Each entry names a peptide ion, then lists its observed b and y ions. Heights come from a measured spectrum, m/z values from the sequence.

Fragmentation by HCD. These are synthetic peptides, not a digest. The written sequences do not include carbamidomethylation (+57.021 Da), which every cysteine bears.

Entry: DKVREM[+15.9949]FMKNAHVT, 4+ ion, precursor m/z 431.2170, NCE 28
```text
'110.07','15' immonium H
'120.07','50' y1
'219.13','16' y2
'244.13','7' b2
'250.15','2' b4(2+)
'259.13','1' b6(3+)
'271.14','2' y5(2+)
'314.67','2' b5(2+)
'335.19','1' y6(2+)
'343.20','4' b3
'356.19','12' y3
'388.19','6' b6(2+)
'394.53','1' b9(3+)
'400.71','1' y7(2+)
'432.55','3' b10(3+)
'456.23','3' b11(3+)
'460.56','4' y11(3+)
'461.73','16' b7(2+)
'474.24','2' y8(2+)
'493.58','35' y12(3+)
'501.91','100' b12(3+)
'527.25','8' b8(2+)
'534.93','14' b13(3+)
'536.28','5' y13(3+)
'541.27','28' y5
'591.29','5' b9(2+)
'669.37','4' y6
'683.83','2' b11(2+)
'752.36','11' b12(2+)
'775.38','1' b6
'922.45','2' b7
'1053.49','1' b8
```

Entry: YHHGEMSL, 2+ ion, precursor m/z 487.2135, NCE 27
```text
'110.07','4' immonium H
'132.10','66' y1
'219.13','100' y2
'301.13','21' b2
'312.63','20' b5(2+)
'350.17','7' y3
'378.15','38' b6(2+)
'421.67','79' b7(2+)
'438.19','27' b3
'495.21','6' b4
'624.25','75' b5
'673.30','7' y6
'755.29','75' b6
'810.36','5' y7
'842.33','36' b7
```

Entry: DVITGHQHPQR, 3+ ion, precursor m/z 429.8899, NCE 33
```text
'175.12','32' y1
'200.62','3' y3(2+)
'215.10','37' b2
'303.18','4' y2
'376.19','2' b7(2+)
'400.23','77' y3
'401.71','31' y6(2+)
'429.23','3' b4
'430.22','30' y7(2+)
'480.74','69' y8(2+)
'537.28','100' y9(2+)
'537.29','100' y4
'665.35','56' y5
'802.41','4' y6
'859.43','15' y7
'960.48','5' y8
```

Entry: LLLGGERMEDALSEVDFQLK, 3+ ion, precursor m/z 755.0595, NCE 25
```text
'147.11','7' y1
'227.18','56' b2
'260.20','5' y2
'340.26','7' b3
'388.26','3' y3
'397.28','2' b4
'483.25','7' y8(2+)
'535.32','11' y4
'539.79','4' y9(2+)
'557.78','7' b10(2+)
'593.30','28' b11(2+)
'649.84','7' b12(2+)
'650.35','25' y5
'693.36','7' b13(2+)
'749.42','40' y6
'757.88','4' b14(2+)
'807.41','2' b15(2+)
'864.93','2' b16(2+)
'878.46','19' y7
'905.44','4' y15(2+)
'933.95','11' y16(2+)
'962.46','49' y17(2+)
'965.49','47' y8
'1002.49','4' b18(2+)
'1019.00','100' y18(2+)
'1078.58','6' y9
'1114.56','2' b10
'1149.61','2' y10
'1185.59','22' b11
'1264.64','2' y11
'1298.68','7' b12
```

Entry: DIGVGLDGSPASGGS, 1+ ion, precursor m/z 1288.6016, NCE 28
```text
'163.07','1' y2
'220.09','1' y3
'229.12','1' b2
'286.14','6' b3
'307.12','5' y4
'378.16','1' y5
'385.21','5' b4
'442.23','8' b5
'475.21','100' y6
'555.31','5' b6
'562.25','9' y7
'619.27','5' y8
'670.34','3' b7
'727.36','3' b8
'734.30','5' y9
'814.39','11' b9
'847.38','3' y10
'904.40','11' y11
'911.45','1' b10
'982.48','3' b11
'1003.47','2' y12
'1060.49','7' y13
'1069.52','2' b12
'1126.54','1' b13
'1173.57','1' y14
'1183.56','1' b14
```

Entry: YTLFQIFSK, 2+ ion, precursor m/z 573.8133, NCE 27
```text
'147.11','6' y1
'234.14','17' y2
'265.12','70' b2
'311.68','1' y5(2+)
'378.20','5' b3
'381.21','25' y3
'385.22','2' y6(2+)
'441.76','12' y7(2+)
'492.28','3' y8(2+)
'494.30','18' y4
'525.27','2' b4
'622.36','30' y5
'653.33','2' b5
'766.41','1' b6
'769.42','75' y6
'882.51','100' y7
'913.48','1' b7
'983.56','30' y8
'1000.51','1' b8
```

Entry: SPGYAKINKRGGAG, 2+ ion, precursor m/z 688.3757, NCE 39
```text
'185.09','37' b2
'242.11','82' b3
'405.18','13' b4
'417.22','16' y5
'450.77','17' y9(2+)
'476.21','11' b5
'486.29','17' y10(2+)
'545.32','17' y6
'567.82','12' y11(2+)
'596.33','21' y12(2+)
'644.86','43' y13(2+)
'659.36','61' y7
'772.44','95' y8
'900.54','85' y9
'971.57','100' y10
'1134.64','25' y11
'1191.66','62' y12
```